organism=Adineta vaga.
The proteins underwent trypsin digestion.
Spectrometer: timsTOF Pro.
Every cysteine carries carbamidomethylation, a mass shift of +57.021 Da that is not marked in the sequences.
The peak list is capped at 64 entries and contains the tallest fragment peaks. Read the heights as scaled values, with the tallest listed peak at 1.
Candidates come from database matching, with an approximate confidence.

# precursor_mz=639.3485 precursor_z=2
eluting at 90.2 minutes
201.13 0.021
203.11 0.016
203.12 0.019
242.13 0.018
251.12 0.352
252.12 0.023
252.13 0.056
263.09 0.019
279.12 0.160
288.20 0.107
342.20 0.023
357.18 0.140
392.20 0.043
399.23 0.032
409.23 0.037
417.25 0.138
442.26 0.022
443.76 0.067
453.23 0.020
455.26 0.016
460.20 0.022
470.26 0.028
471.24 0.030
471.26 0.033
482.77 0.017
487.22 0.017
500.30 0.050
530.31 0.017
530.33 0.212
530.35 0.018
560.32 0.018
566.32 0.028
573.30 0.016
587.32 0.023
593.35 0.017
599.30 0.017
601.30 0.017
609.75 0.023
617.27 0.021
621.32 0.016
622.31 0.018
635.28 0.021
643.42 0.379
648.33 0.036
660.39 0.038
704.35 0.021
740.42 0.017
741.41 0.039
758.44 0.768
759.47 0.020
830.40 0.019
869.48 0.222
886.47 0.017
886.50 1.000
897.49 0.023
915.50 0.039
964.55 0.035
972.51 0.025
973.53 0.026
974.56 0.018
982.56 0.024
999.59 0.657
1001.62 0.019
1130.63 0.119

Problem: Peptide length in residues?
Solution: The peptide is 10 residues long.

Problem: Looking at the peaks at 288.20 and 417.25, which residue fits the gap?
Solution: Measured gap 129.05 versus residue mass 129.04: a match to glutamate (E).

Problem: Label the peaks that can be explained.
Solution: a2 at 251.12 | b2 at 279.12 | y2 at 288.20 | int. DLL at 342.20 | int. IQD at 357.18 | b3 at 392.20 | y3 at 417.25 | y7++ at 443.76 | int. IQDL at 470.26 | int. DLLE at 471.24 | y8++ at 500.30 | y4 at 530.33 | b5-H2O at 617.27 | b5 at 635.28 | y5 at 643.42 | y6-H2O at 740.42 | y6-NH3 at 741.41 | y6 at 758.44 | y7-NH3 at 869.48 | y7 at 886.50 | y8-NH3 at 982.56 | y8 at 999.59 | y9 at 1130.63

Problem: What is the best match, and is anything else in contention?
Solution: FMIQDLLELR - 99%

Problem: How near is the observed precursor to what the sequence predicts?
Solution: theoretical_mz=639.3497; error=-2.0 ppm.

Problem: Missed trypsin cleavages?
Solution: The peptide contains none.